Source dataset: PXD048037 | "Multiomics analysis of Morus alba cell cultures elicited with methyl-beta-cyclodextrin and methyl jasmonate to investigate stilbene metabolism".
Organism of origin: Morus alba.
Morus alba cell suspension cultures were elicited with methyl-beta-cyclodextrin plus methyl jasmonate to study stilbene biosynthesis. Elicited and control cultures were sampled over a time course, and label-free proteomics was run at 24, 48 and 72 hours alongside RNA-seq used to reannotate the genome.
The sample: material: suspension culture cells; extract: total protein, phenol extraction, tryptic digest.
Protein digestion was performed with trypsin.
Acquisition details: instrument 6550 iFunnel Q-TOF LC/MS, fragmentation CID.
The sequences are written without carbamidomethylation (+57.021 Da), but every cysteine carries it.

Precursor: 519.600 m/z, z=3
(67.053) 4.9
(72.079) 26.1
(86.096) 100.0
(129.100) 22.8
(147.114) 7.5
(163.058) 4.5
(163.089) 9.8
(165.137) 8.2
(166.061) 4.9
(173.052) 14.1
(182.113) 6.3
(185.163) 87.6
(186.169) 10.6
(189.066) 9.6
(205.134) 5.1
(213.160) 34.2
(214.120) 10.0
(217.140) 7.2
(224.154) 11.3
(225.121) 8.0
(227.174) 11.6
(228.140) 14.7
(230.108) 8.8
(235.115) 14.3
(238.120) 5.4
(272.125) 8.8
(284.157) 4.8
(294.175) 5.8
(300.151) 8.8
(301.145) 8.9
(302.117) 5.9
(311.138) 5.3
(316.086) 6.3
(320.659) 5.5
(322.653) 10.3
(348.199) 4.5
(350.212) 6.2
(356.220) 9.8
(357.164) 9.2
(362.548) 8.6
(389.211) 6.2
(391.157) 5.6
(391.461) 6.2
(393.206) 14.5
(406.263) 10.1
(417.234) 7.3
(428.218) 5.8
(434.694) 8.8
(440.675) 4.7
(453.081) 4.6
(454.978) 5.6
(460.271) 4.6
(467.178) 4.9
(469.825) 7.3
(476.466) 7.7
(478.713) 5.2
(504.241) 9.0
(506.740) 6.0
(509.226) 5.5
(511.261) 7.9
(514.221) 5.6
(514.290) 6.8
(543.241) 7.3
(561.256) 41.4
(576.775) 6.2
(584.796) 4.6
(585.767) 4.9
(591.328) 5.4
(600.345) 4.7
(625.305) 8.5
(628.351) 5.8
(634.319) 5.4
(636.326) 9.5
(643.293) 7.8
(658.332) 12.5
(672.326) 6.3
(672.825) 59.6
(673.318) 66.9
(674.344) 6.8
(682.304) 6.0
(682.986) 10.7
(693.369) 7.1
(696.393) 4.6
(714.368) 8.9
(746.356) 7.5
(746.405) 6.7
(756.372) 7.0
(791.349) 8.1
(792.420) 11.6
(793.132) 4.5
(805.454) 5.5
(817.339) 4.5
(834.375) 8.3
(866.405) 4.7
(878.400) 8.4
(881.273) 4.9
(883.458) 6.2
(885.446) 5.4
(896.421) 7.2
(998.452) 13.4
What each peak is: {"y1 +K": 147.11, "y4 +ANG": 389.21, "y5 +D": 504.24, "y6 +G": 561.26, "y7 +I": 674.34, "y8 +C": 834.38, "y12²⁺": 672.83, "b2 +LV": 213.16, "b7": 883.46, "b10²⁺ +IGD": 584.80, "y3-NH3": 301.15, "y6-H2O²⁺": 272.13, "y8-NH3": 817.34, "a2": 185.16, "immonium V": 72.08, "immonium L/I": 86.10, "a2+i": 186.17}
Candidate: LVPHIYCIGDANGK
Match probability: 99%
Modified residues: only the fixed ones | Theoretical neutral mass: 1555.7817 Da | Bond coverage: 7 of 13 | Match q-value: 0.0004 | Protein: dihydrolipoyl dehydrogenase (L484_007729, W9QVW5) | Precursor neutral mass: 1555.778 Da | Residues whose order the peaks leave open: L1-V2, P3-Y6, A11-G13